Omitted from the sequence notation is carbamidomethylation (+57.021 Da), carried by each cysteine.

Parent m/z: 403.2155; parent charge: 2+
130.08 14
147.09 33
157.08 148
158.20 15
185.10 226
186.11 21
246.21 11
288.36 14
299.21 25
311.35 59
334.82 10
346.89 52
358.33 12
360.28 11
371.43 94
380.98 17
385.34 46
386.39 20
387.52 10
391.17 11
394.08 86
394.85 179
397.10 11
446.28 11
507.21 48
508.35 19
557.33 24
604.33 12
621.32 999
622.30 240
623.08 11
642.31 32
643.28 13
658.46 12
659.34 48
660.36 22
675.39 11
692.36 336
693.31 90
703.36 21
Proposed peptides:
1. IANM(+15.99)NVK (very high, 99%)
Formula: C33H60N10O11S
Theoretical neutral mass: 804.4164 Da
Precursor mass error: +0.1 ppm
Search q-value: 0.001
Precursor neutral mass: 804.416 Da
Order not fixed by the main ion series: none
Explained peaks:
621.32 y5
692.36 y6
622.30 y5 isotope
185.10 b2
157.08 a2
693.31 y6 isotope
394.08 prec-18^2+
311.35 y5^2+
346.89 y6^2+
659.34 b6
507.21 y4
147.09 y1
642.31 b6-17
299.21 b3
660.36 b6 isotope
508.35 y4 isotope
643.28 b6-17 isotope
360.28 y3
246.21 y2

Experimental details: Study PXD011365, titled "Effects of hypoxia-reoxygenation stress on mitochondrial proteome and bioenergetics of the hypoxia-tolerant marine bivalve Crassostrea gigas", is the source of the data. The sample originates from Magallana gigas. Sample conditions: material: gill mitochondria; extract: phosphoprotein-enriched mitochondrial proteins. Digestion of the proteins employed trypsin. Low-resolution MS/MS; allow 0.5 m/z on fragment masses.